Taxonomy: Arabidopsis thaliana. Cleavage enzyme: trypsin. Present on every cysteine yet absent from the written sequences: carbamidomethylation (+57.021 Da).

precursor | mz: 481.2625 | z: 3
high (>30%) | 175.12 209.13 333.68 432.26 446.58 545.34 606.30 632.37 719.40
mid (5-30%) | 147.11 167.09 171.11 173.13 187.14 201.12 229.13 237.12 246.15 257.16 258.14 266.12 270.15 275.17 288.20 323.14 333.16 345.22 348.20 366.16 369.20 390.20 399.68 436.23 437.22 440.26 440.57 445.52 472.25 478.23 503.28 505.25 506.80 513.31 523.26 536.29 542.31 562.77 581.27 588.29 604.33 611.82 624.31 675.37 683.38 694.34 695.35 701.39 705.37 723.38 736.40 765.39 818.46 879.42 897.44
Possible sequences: {"GAHGISTVSSLSVAR": "secure"}
PTMs: none; Chemical formula: C60H104N20O21; Monoisotopic mass: 1440.7685 Da; Error: -2.0 ppm; Explained intensity: 54%; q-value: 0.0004; Order not fixed by the main ion series: G1-H3
Matched peaks:
m/z 432.26: y4
m/z 719.40: y7
m/z 632.37: y6
m/z 545.34: y5
m/z 606.30: b7-18
m/z 175.12: y1
m/z 624.31: b7
m/z 436.23: b5
m/z 345.22: y3
m/z 173.13: int IS-28
m/z 258.14: int GIS
m/z 201.12: int IS
m/z 705.37: b8-18
m/z 723.38: b8
m/z 323.14: b4
m/z 523.26: b6
m/z 701.39: y7-18
m/z 266.12: b3
m/z 879.42: b10-18
m/z 229.13: y2-17
m/z 897.44: b10
m/z 246.15: y2
m/z 818.46: y8
m/z 505.25: b6-18
m/z 171.11: int GI